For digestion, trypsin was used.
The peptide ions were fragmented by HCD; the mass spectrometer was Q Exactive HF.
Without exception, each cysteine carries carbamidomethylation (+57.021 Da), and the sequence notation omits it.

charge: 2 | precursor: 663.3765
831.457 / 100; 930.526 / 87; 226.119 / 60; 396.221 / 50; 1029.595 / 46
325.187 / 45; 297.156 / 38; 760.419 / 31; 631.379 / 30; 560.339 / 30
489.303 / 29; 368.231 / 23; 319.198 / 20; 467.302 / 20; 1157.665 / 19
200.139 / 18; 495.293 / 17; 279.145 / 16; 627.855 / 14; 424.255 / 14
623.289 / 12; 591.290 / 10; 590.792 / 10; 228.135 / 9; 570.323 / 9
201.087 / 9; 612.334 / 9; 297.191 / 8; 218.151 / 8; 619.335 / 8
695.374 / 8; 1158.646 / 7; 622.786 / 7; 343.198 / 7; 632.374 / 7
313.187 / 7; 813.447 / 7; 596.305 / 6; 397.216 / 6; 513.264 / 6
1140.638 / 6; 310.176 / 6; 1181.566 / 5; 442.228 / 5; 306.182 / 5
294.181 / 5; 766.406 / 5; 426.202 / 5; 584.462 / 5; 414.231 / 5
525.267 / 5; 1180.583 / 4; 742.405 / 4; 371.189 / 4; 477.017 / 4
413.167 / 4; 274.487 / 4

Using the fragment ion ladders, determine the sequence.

The precursor's neutral mass is 1324.738 Da, given m/z 663.3765 and charge 2+.

y ladder, starting at 19.018 for water plus a proton, read from the C-terminus:
y2 218.151: +199.133 = possibly A + K (order not shown)
y3 319.198: +101.047 = T
y? 489.303: +170.105 = possibly A + V, or G + L/I (order not shown)
y? 560.339: +71.036 = A
y? 631.379: +71.040 = A
y? 760.419: +129.040 = E
y? 831.457: +71.038 = A
y? 930.526: +99.069 = V
y? 1029.595: +99.069 = V
y? 1157.665: +128.070 = Q
Going from the last y ion to the whole peptide (MH+): 168.08 = possibly A + P (order not shown)

The b series goes from the N-terminus, and its starting value is a proton (1.007):
b? 297.156: +296.149 = a stretch that the mass alone does not identify
b? 396.221: +99.065 = V
b? 495.293: +99.072 = V
b? 695.374: +200.081 = possibly A + E (order not shown)
b? 766.406: +71.032 = A

Partial sequence: [gap 168.08]QVVAEAA[gap 170.105]T[gap 199.133].

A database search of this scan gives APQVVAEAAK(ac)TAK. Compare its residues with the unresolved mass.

- AP: calculated 168.090, observed 168.08
- K(ac): calculated 170.106, observed 170.105
- AK: calculated 199.132, observed 199.133
The peptide's calculated mass is 1324.735 Da.

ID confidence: high
Interpreted peaks: 831.46: y8 | 930.53: y9 | 226.12: PQ internal | 396.22: b4 | 1029.60: y10 | 325.19: PQV internal | 297.16: b3 | 760.42: y7 | 631.38: y6 | 560.34: y5 | 489.30: y4 | 368.23: a4 | 319.20: y3 | 467.30: a5 | 1157.67: y11 | 200.14: y2-H2O | 495.29: b5 | 279.15: b3-H2O | 627.86: y12 2+ | 424.26: PQVV internal | 228.14: QV internal | 570.32: y11-H2O 2+ | 201.09: AE internal | 218.15: y2 | 695.37: b7 | 343.20: AK(ac)T internal | 313.19: AAK(ac) internal | 813.45: y8-H2O | 1140.64: y11-NH3 | 442.23: EAAK(ac) internal | 766.41: b8 | 742.41: y7-H2O